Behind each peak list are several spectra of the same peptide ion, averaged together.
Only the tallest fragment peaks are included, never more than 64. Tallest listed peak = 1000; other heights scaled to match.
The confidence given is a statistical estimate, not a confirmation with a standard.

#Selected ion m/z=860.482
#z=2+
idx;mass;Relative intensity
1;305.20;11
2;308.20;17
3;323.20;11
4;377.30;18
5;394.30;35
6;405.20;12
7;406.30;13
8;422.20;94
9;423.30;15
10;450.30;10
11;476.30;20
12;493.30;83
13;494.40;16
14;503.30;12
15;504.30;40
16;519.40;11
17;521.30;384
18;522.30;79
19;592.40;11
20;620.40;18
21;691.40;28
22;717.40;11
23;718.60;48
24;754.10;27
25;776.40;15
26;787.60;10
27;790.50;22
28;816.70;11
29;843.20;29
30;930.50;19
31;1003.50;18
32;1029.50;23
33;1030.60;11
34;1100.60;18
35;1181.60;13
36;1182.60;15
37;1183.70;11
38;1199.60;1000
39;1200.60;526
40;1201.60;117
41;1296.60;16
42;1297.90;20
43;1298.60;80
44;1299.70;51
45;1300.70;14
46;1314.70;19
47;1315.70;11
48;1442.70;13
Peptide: VNAHVPVNVVATIQMK (confidence 0.99)
Modifications: none | Chemical formula: C76H130N22O21S | Monoisotopic mass: 1718.9502 Da | Explained intensity: 84% | Source protein: Vitellogenin-1 (VTG1, P87498) | Taxon: Gallus gallus | Stretches of unproven order: V1-N2, P6-V9, T12-I13, Q14-K16
Interpreted peaks: 394.30 is a4, 422.20 is b4, 423.30 is b4 isotope, 493.30 is a5, 504.30 is b5-NH3, 521.30 is b5, 522.30 is b5 isotope, 691.40 is y6, 718.60 is y13++, 754.10 is y14++, 790.50 is y7, 930.50 is b9, 1029.50 is b10, 1030.60 is b10 isotope, 1100.60 is b11, 1199.60 is y11, 1200.60 is y11 isotope, 1298.60 is y12, 1299.70 is y12 isotope, 1314.70 is b13, 1315.70 is b13 isotope

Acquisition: Taxon: Gallus gallus. Acquired with CID fragmentation. Low-resolution MS/MS; allow 0.5 m/z on fragment masses.